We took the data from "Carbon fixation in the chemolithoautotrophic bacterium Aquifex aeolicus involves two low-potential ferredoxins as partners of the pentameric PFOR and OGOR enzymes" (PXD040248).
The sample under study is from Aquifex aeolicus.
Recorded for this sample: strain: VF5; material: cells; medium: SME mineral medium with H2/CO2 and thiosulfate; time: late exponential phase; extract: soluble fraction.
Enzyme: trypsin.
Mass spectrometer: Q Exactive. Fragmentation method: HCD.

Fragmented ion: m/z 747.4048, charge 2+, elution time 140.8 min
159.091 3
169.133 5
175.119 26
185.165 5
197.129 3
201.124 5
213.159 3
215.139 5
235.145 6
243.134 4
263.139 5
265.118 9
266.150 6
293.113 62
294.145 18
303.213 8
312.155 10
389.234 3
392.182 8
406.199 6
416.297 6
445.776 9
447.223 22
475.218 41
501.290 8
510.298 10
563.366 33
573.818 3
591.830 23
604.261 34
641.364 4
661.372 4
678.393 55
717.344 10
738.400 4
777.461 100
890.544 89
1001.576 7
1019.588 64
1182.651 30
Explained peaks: y1 175.119; y2 303.213; y3 416.297; y4 563.366; y5 678.393; y6 777.461; y6++ 389.234; y7 890.544; y7++ 445.776; y8 1019.588; y8++ 510.298; y9 1182.651; y9++ 591.830; y10++ 641.364; b3 312.155; b4 475.218; b5 604.261; b6 717.344; y5-NH3 661.372; y8-H2O 1001.576; y8-H2O++ 501.290; b3-H2O 294.145; a4 447.223; p-H2O++ 738.400; IV-CO internal 185.165; TV internal 201.124; IV internal 213.159; EI-CO internal 215.139; VY-CO internal 235.145; EI internal 243.134; VY internal 263.139; YE-CO internal 265.118; YE internal 293.113; VYE internal 392.182; YEI internal 406.199
Interpretation: [Gln->pyro-Glu]-QTVYEIVDFLKR
Estimated confidence: almost certain, 99%
Modifications: cyclisation to pyroglutamate on the N-terminus; Calculated monoisotopic mass: 1492.7926 Da; Precursor mass error: +1.7 ppm; Share of listed intensity explained: 97%; From protein: Spermatogenesis-associated protein 20-like TRX domain-containing protein (aq_2146, O67902); Order not fixed by the main ion series: Q1-T2